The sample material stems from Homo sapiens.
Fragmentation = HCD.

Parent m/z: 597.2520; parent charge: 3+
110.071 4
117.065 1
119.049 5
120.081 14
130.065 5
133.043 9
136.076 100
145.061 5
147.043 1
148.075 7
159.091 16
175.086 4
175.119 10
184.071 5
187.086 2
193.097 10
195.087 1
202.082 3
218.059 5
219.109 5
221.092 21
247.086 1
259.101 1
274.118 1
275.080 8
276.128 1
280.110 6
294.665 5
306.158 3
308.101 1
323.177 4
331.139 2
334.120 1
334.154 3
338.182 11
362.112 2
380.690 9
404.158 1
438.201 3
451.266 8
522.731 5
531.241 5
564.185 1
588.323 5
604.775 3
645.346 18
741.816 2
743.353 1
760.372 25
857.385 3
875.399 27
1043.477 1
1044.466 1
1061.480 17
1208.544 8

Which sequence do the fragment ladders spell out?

The precursor's neutral mass is 1788.734 Da, given m/z 597.2520 and charge 3+.

y series read C-terminus first; origin at water plus a proton (19.018):
y1 175.119: +156.101 = R
y2 338.182: +163.063 = Y
y3 451.266: +113.084 = L/I
y4 588.323: +137.057 = H
y5 645.346: +57.023 = G
y6 760.372: +115.026 = perhaps D
y7 875.399: +115.027 = D
y8 1061.480: +186.081 = W
y9 1208.544: +147.064 = F
Step from the final y ion to the whole peptide (MH+): 581.20 = a stretch that the mass alone does not identify

Sequence with mass gaps: {581.20}FWD{115.026}GHLYR. L stands for leucine or isoleucine, which have the same mass.

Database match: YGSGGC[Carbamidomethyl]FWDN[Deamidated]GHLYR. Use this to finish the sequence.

581.20 Da is YGSGGC[Carbamidomethyl], whose residues add up to 581.190.
115.026 Da is N[Deamidated], whose residues add up to 115.027.
The peptide's calculated mass is 1788.731 Da.

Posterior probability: 99%
Annotation: y1 (175.119); y2 (338.182); y3 (451.266); y4 (588.323); y4++ (294.665); y5 (645.346); y5++ (323.177); y6 (760.372); y6++ (380.690); y7 (875.399); y7++ (438.201); y8 (1061.480); y8++ (531.241); y9 (1208.544); y9++ (604.775); y12++ (741.816); b2 (221.092); y6-NH3 (743.353); y7-H2O (857.385); y8-H2O (1043.477); y8-NH3++ (522.731); b5-H2O (404.158); b6-H2O (564.185); a2 (193.097); int. GS-CO (117.065); int. GS (145.061); int. GSG-H2O (184.071); int. GH (195.087); int. GSG (202.082); int. GC[Carbamidomethyl] (218.059); int. GGC[Carbamidomethyl] (275.080); int. FW-CO (306.158); int. FW (334.154); int. SGGC[Carbamidomethyl] (362.112); imm(H) (110.071); imm(F) (120.081); imm(C(cam)) (133.043); imm(Y) (136.076); imm(W) (159.091)